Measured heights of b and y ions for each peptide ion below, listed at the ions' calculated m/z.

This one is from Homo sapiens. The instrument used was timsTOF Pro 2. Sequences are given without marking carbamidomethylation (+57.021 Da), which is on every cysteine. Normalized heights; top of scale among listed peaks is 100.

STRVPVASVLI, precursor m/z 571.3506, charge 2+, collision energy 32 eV
345.188,40% (b3)
444.257,62% (b4)
640.378,17% (b6)
711.415,100% (b7)
798.447,35% (b8)
897.515,73% (b9)
1010.599,17% (b10)

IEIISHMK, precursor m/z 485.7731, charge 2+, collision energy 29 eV
243.134,19% (b2)
415.212,66% (y3)
502.244,33% (y4)
556.334,18% (b5)
615.328,100% (y5)
728.412,45% (y6)
857.455,34% (y7)

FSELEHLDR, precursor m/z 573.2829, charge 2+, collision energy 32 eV
235.108,14% (b2)
290.146,37% (y2)
364.150,13% (b3)
403.230,48% (y3)
477.234,15% (b4)
540.289,100% (y4)
606.277,5% (b5)
669.331,61% (y5)
743.336,15% (b6)
782.416,34% (y6)
911.458,38% (y7)
971.447,22% (b8)
998.490,33% (y8)

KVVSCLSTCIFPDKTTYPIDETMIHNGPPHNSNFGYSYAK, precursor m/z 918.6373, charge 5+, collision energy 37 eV
327.239,30% (b3)
518.252,14% (b9^2)
574.794,17% (b10^2)
687.386,64% (b6)
688.330,16% (y6)
741.344,55% (y13^2)
774.418,58% (b7)
835.398,57% (y7)
875.466,35% (b8)
895.406,41% (y16^2)
919.463,100% (b16^2)
949.441,99% (y8)
951.948,16% (y17^2)
1000.995,87% (b17^2)
1017.468,77% (y18^2)
1035.496,17% (b9)
1036.473,65% (y9)
1049.521,80% (b18^2)
1067.992,64% (y19^2)
1106.063,19% (b19^2)
1148.580,62% (b10)
1150.516,14% (y10)
1163.577,65% (b20^2)
1190.027,14% (y21^2)
1228.098,42% (b21^2)
1278.622,41% (b22^2)
1295.095,32% (y23^2)
1295.649,14% (b11)
1376.627,32% (y24^2)
1427.151,36% (y25^2)
1507.728,14% (b13)

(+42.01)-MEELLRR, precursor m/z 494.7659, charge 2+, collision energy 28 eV
303.101,59% (b2)
432.144,77% (b3)
444.304,48% (y3)
545.228,61% (b4)
557.388,36% (y4)
686.431,18% (y5)
814.413,77% (b6)
815.473,100% (y6)

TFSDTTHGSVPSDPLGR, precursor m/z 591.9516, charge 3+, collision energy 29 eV
249.123,56% (b2)
345.224,64% (y3)
442.277,100% (y4)
451.182,34% (b4)
557.304,21% (y5)
561.289,49% (y11^2)
644.336,17% (y6)
662.336,25% (y13^2)
741.389,48% (y7)
763.366,34% (y15^2)
790.337,11% (b7)
836.900,52% (y16^2)
927.489,32% (y9)
934.390,28% (b9)
984.511,18% (y10)
1033.458,9% (b10)
1121.570,8% (y11)
1222.617,31% (y12)

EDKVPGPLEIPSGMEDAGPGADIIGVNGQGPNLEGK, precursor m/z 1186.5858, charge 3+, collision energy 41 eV
333.177,28% (y3)
373.172,48% (b3)
472.240,56% (b4)
507.254,82% (y10^2)
569.293,54% (b5)
585.299,38% (y12^2)
626.314,51% (b6)
641.841,48% (y13^2)
657.357,11% (y6)
698.383,37% (y14^2)
714.378,44% (y7)
847.901,17% (b16^2)
868.452,76% (y18^2)
896.963,30% (y19^2)
899.458,33% (y9)
932.482,49% (y20^2)
989.995,27% (y21^2)
1013.501,14% (y10)
1024.486,29% (b21^2)
1078.578,41% (b10)
1081.999,67% (b22^2)
1138.541,14% (b23^2)
1148.547,23% (y24^2)
1169.591,25% (y12)
1192.063,14% (y25^2)
1195.083,99% (b24^2)
1223.594,24% (b25^2)
1240.590,57% (y26^2)
1273.128,57% (b26^2)
1282.675,25% (y13)
1297.132,22% (y27^2)
1330.150,39% (b27^2)
1358.660,42% (b28^2)
1395.759,11% (y14)
1422.690,29% (b29^2)
1451.200,32% (b30^2)
1466.721,12% (y30^2)
1510.786,33% (y15)
1543.759,30% (y32^2)
1579.767,51% (b15)
1593.293,100% (y33^2)
1613.290,58% (b33^2)
1677.812,29% (b34^2)

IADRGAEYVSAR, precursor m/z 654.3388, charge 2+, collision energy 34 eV
333.188,45% (y3)
432.257,16% (y4)
456.257,63% (b4)
595.320,100% (y5)
713.358,78% (b7)
852.421,33% (y8)
975.489,13% (b9)
1062.521,14% (b10)
1133.559,29% (b11)

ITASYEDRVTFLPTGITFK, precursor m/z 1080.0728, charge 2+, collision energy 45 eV
294.181,31% (y2)
373.208,16% (b4)
395.229,84% (y3)
536.271,44% (b5)
565.334,31% (y5)
763.435,70% (y7)
780.341,100% (b7)
1283.627,12% (b11)
1379.805,31% (y12)
1396.711,72% (b12)

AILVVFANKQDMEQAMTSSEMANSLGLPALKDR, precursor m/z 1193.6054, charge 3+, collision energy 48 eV
397.281,38% (b4)
496.349,49% (b5)
602.362,89% (y5)
699.415,100% (y6)
714.455,36% (b7)
829.932,69% (b15^2)
1125.049,37% (y21^2)
1183.679,18% (y11)
1190.569,53% (y22^2)
1254.716,14% (y12)
1312.112,14% (y24^2)
1376.159,52% (y25^2)
1468.699,14% (y27^2)
1688.864,30% (y16)

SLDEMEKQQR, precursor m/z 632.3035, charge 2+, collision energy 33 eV
201.123,38% (b2)
303.178,24% (y2)
316.150,57% (b3)
431.236,60% (y3)
445.193,68% (b4)
559.331,27% (y4)
576.233,22% (b5)
688.374,100% (y5)
819.414,87% (y6)
948.457,15% (y7)
961.430,18% (b8)
1063.484,79% (y8)

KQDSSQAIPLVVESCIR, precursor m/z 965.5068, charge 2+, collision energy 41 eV
535.266,85% (y4)
858.432,94% (b8)
1072.582,64% (y9)
1167.637,100% (b11)
1185.666,33% (y10)
1256.703,70% (y11)

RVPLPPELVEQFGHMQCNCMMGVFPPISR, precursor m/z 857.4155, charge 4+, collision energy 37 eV
285.174,38% (y5^2)
330.713,70% (b6^2)
395.235,39% (b7^2)
451.777,100% (b8^2)
466.314,36% (b4)
472.288,54% (y4)
501.311,37% (b9^2)
502.273,42% (y9^2)
563.366,11% (b5)
569.341,67% (y5)
629.861,54% (b11^2)
703.396,44% (b12^2)
716.409,34% (y6)
865.956,22% (b15^2)
872.499,22% (y8)
902.546,28% (b8)
929.985,37% (b16^2)
1003.539,39% (y9)
1067.022,42% (b18^2)
1212.558,11% (b20^2)
1258.715,10% (b11)
1278.078,32% (b21^2)
1405.784,36% (b12)
1429.657,10% (b24^2)
1599.864,34% (b14)